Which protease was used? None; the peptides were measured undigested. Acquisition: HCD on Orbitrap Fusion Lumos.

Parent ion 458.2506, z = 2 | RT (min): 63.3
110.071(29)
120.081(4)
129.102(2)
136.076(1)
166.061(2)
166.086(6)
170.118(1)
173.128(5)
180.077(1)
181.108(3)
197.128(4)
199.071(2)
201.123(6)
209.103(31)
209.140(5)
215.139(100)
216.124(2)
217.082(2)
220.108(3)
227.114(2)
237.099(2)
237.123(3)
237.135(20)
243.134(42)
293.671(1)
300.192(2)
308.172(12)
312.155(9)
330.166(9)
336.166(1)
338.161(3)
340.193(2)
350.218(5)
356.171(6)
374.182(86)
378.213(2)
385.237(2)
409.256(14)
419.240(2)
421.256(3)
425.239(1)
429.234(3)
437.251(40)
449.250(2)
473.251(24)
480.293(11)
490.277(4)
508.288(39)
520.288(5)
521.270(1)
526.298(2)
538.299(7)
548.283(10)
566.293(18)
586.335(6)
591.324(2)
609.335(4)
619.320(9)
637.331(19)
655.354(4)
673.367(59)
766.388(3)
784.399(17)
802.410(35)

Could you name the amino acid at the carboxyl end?
Phenylalanine, symbol F.

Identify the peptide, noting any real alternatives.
{"IESIVHAF": 0.99}

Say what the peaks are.
mz,ion
166.086,y1
237.123,y2
374.182,y3
473.251,y4
586.335,y5
293.671,y5++
673.367,y6
802.410,y7
243.134,b2
330.166,b3
340.193,b6++
356.171,y3-H2O
655.354,y6-H2O
784.399,y7-H2O
312.155,b3-H2O
425.239,b4-H2O
215.139,a2
449.250,parent-H2O++
173.128,int. SI-CO
181.108,int. HA-CO
199.071,int. ES-H2O
201.123,int. SI
209.103,int. HA
209.140,int. VH-CO
217.082,int. ES
237.135,int. VH
300.192,int. SIV
308.172,int. VHA
350.218,int. IVH
421.256,int. IVHA
429.234,int. ESIV
437.251,int. SIVH
110.071,imm(H)
120.081,imm(F)